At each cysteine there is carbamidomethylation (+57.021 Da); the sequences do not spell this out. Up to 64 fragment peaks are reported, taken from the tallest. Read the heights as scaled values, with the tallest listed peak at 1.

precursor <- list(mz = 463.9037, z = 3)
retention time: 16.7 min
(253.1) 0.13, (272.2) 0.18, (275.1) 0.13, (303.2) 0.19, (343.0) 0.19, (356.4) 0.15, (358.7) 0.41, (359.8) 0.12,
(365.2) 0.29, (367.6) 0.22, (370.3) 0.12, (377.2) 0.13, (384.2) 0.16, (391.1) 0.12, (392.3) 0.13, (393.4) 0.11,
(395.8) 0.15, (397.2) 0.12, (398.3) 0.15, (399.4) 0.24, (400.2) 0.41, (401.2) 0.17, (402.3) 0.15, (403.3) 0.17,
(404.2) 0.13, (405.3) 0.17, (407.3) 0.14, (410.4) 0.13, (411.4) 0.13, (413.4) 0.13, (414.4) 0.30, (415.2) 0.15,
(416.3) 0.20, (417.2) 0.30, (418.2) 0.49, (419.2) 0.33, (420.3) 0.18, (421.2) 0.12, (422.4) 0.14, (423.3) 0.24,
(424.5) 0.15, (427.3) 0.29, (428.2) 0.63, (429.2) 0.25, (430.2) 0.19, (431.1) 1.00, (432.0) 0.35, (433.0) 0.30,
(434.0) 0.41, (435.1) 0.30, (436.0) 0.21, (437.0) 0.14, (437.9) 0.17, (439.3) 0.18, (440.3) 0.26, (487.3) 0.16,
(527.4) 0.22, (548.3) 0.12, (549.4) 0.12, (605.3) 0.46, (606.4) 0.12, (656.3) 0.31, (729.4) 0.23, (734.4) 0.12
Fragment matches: {"275.1": "y2", "548.3": "y5", "605.3": "y6", "303.2": "y6^2", "734.4": "y7", "398.3": "b3", "527.4": "b4", "656.3": "b5", "370.3": "a3", "606.4": "y6+i"}
Possible peptides:
1. LRQEEEGGSEKK: confident
Precursor mass error: -0.2 ppm; Matched intensity: 14%; Species: Trypanosoma cruzi

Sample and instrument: The sample was obtained from Trypanosoma cruzi Dm28c. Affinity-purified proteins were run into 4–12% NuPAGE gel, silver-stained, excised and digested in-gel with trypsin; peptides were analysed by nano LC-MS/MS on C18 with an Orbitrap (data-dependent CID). The sample: strain: Dm28c; genotype: wild type. Digestion was done with trypsin. Analysis was carried out on LTQ Orbitrap XL ETD. MS2 resolution: low (0.5 m/z tolerance).